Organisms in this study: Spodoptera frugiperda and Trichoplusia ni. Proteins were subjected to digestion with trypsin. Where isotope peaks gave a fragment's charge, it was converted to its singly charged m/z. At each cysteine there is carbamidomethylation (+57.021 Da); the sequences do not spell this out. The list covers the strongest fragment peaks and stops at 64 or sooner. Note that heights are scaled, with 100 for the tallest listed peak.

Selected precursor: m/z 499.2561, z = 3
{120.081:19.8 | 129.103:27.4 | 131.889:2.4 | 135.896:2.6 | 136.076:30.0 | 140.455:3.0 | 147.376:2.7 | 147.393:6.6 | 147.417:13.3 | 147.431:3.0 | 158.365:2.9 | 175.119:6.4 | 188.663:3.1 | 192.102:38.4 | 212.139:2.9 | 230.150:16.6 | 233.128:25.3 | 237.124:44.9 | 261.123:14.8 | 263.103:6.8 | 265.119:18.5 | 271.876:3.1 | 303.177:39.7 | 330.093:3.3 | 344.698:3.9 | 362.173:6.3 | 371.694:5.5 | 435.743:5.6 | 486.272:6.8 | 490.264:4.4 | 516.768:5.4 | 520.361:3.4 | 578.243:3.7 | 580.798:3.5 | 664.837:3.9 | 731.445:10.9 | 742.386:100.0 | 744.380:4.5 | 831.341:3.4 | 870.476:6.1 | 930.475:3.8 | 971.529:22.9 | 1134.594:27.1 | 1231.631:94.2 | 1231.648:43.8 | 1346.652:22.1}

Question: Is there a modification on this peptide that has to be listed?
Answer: The answer is no.

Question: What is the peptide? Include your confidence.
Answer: YTPYTKPVQDQR
Posterior probability: 99%
Competing matches: none found

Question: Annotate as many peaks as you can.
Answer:
ion	m/z
Y immonium	136.076
y1	175.119
internal TK-H2O	212.139
internal TK	230.150
internal PY-CO	233.128
a2	237.124
internal PY	261.123
b2	265.119
y2	303.177
b3	362.173
y6(2+)	371.694
y7(2+)	435.743
y8(2+)	486.272
internal PYTK	490.264
y6	742.386
y7	870.476
y8	971.529
y9	1134.594
y10	1231.648

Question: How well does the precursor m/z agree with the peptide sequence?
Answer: The computed m/z is 499.2562; the error is therefore -0.1 ppm.